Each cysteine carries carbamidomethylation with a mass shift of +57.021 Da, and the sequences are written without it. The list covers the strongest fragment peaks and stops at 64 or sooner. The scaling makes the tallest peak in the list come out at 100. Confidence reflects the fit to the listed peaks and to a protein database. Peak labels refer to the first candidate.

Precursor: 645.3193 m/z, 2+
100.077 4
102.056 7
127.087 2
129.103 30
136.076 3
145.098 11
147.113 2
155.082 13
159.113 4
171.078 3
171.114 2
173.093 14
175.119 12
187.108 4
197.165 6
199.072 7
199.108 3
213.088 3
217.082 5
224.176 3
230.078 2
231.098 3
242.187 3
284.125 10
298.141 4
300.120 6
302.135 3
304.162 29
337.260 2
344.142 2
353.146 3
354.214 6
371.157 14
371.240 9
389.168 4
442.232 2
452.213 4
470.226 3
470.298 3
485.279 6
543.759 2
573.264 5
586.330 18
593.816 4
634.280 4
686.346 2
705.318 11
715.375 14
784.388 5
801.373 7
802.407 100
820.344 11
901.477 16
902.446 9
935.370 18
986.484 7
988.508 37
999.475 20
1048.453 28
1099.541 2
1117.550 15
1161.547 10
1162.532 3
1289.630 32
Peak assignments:
* 175.119 = y1 +R
* 304.162 = y2 +E
* 634.280 = y6
* 705.318 = y7 +A
* 820.344 = y8 +D
* 935.370 = y9 +D
* 1048.453 = y10 +L
* 1161.547 = y11 +L
* 242.187 = b2 +KL
* 470.298 = b4 +LD
* 986.484 = b10
* 224.176 = b2-H2O
* 337.260 = b3-H2O
* 1289.630 = parent
* 102.056 = imm E
Match: KLLDDASAGDER
Probability correct: 0.99
Modifications: none | Calculated monoisotopic mass: 1288.6259 Da | Mass error: -1.4 ppm | Protein match: J domain-containing protein (BJF96_g3646, A0A2J8DTF0) | Organism: Verticillium dahliae | Stretches of unproven order: S7-D10
Looks chimeric with: ATESVSETNPVR/2 at m/z 645.32, with b2 173.093, b3 302.135, y3 371.240, b4 389.168, y5 586.330, y6 715.375, y7 802.407, y8 901.477, y9 988.508, y10 1117.550

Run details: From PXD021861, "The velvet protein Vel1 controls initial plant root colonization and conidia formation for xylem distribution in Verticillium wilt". Taxonomy: Verticillium dahliae JR2. Sample details: strain: JR2; material: mycelium; medium: potato dextrose medium; time: 72 h growth; extract: GFP-Trap affinity pull-down. Protein cleavage by trypsin. Spectrometer: Q Exactive HF. Fragments with a clear isotope pattern were recalculated as singly charged ions.